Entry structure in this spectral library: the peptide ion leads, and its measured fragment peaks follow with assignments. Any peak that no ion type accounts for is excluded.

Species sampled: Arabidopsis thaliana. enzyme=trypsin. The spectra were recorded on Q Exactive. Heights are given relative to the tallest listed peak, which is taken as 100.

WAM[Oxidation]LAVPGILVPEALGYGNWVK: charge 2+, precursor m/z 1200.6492
x=525.284 | rel=2 | annotation=b5-64,
x=589.282 | rel=5 | annotation=b5,
x=624.356 | rel=4 | annotation=b6-64,
x=660.362 | rel=2 | annotation=a6,
x=688.352 | rel=4 | annotation=b6,
x=766.394 | rel=1 | annotation=y6,
x=823.416 | rel=4 | annotation=y7,
x=936.496 | rel=2 | annotation=y8,
x=1007.536 | rel=2 | annotation=y9,
x=1216.609 | rel=3 | annotation=y11-17,
x=1233.632 | rel=30 | annotation=y11,
x=1332.702 | rel=4 | annotation=y12,
x=1445.786 | rel=6 | annotation=y13,
x=1615.889 | rel=4 | annotation=y15,
x=1695.922 | rel=5 | annotation=y16-17,
x=1712.944 | rel=100 | annotation=y16,
x=1812.015 | rel=10 | annotation=y17,
x=1883.049 | rel=3 | annotation=y18
Certainty: 0.99

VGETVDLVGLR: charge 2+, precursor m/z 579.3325
x=345.228 | rel=20 | annotation=y3,
x=369.175 | rel=12 | annotation=b4-18,
x=468.251 | rel=3 | annotation=b5-18,
x=520.794 | rel=5 | annotation=y10-18^2+,
x=557.380 | rel=33 | annotation=y5,
x=672.412 | rel=84 | annotation=y6,
x=771.475 | rel=54 | annotation=y7,
x=872.523 | rel=68 | annotation=y8,
x=1001.566 | rel=22 | annotation=y9,
x=1040.581 | rel=13 | annotation=y10-18,
x=1058.589 | rel=100 | annotation=y10
Certainty: 0.99

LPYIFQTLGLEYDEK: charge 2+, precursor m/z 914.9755
x=487.293 | rel=12 | annotation=b4,
x=853.398 | rel=28 | annotation=y7,
x=966.486 | rel=20 | annotation=y8,
x=1067.542 | rel=23 | annotation=y9,
x=1178.563 | rel=24 | annotation=y10-17,
x=1195.590 | rel=24 | annotation=y10,
x=1342.663 | rel=100 | annotation=y11,
x=1455.716 | rel=34 | annotation=y12,
x=1618.791 | rel=33 | annotation=y13
Certainty: 0.99

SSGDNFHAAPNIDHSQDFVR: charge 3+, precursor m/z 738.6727
x=421.263 | rel=30 | annotation=y3,
x=444.715 | rel=34 | annotation=y7^2+,
x=493.221 | rel=9 | annotation=y8-18^2+,
x=608.238 | rel=9 | annotation=b6,
x=655.309 | rel=8 | annotation=y11-18^2+,
x=664.333 | rel=100 | annotation=y5,
x=680.647 | rel=38 | annotation=y18^3+,
x=699.843 | rel=53 | annotation=y12^2+,
x=732.669 | rel=80 | annotation=prec-18^3+,
x=735.362 | rel=52 | annotation=y13^2+,
x=745.293 | rel=15 | annotation=b7,
x=751.376 | rel=99 | annotation=y6,
x=803.900 | rel=61 | annotation=y14^2+,
x=816.335 | rel=32 | annotation=b8,
x=887.363 | rel=41 | annotation=b9,
x=888.430 | rel=69 | annotation=y7,
x=897.382 | rel=13 | annotation=b17^2+,
x=1003.463 | rel=61 | annotation=y8,
x=1098.459 | rel=31 | annotation=b11,
x=1327.631 | rel=71 | annotation=y11
Certainty: 0.99